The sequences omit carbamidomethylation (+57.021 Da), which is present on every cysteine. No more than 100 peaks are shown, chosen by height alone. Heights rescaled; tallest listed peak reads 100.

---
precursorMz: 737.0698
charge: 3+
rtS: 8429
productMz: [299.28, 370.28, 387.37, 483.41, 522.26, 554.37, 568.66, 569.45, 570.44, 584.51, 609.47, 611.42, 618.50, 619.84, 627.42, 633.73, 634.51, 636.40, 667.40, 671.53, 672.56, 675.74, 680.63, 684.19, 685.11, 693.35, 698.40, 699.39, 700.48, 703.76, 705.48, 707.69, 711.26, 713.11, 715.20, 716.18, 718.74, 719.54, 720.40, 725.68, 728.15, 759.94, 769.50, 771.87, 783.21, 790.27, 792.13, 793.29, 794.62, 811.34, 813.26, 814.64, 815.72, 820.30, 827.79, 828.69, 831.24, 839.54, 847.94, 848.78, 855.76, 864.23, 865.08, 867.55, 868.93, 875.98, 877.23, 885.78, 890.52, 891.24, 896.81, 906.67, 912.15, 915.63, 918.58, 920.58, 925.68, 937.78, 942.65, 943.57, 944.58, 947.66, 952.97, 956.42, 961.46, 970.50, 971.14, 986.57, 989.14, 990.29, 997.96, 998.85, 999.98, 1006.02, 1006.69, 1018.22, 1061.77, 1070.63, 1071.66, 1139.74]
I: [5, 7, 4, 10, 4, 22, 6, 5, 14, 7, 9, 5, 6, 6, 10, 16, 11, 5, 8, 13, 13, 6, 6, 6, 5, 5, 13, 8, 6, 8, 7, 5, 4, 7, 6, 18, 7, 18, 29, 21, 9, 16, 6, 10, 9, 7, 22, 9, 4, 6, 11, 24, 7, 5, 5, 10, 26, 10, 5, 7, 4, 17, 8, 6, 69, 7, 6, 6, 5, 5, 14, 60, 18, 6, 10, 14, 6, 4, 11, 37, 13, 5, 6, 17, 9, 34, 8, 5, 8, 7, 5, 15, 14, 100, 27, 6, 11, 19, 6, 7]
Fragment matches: y3 +SGK(+8) = 299.28, y4 +A = 370.28, y5 +I = 483.41, y6 +A = 554.37, y7 +I = 667.40, y8 +F = 814.64, y9 +E = 943.57, y11 +PV = 1139.74, y11++ = 570.44, y15++ = 792.13, b10 = 1070.63, b12++ +PV = 633.73, b13++ +E = 698.40, b14++ +F = 771.87, b15++ +I = 828.69, b16++ +A = 864.23, b17++ +I = 920.58, b6-H2O = 609.47, b6 or y12++ = 627.42, b9 or b18++ = 956.42, y8 13C = 815.72, y9 13C = 944.58, b10 13C = 1071.66
Possible sequences:
  TIEGLLSQNNPVEFIAIASGK(+8): confident, 99%
Modifications: a heavy SILAC label on K21; Calculated mass: 2208.1881 Da; Precursor error: -0.3 ppm; Matched intensity: 26%; Backbone bonds with an ion: 9 of 20; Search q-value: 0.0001; From protein: Iron-sulfur cluster carrier protein (NWMN_2067, A0A0H3K9T9); Location: 99-119; Observed mass: 2208.188 Da

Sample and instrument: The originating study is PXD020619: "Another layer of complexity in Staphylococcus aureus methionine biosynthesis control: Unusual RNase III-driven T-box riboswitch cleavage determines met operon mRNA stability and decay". The sample analysed here came from Staphylococcus aureus subsp. aureus str. Newman. Proteins were proteolysed with trypsin. The peptide ions were fragmented by CID. The fragment scans are low resolution (about ±0.5 m/z).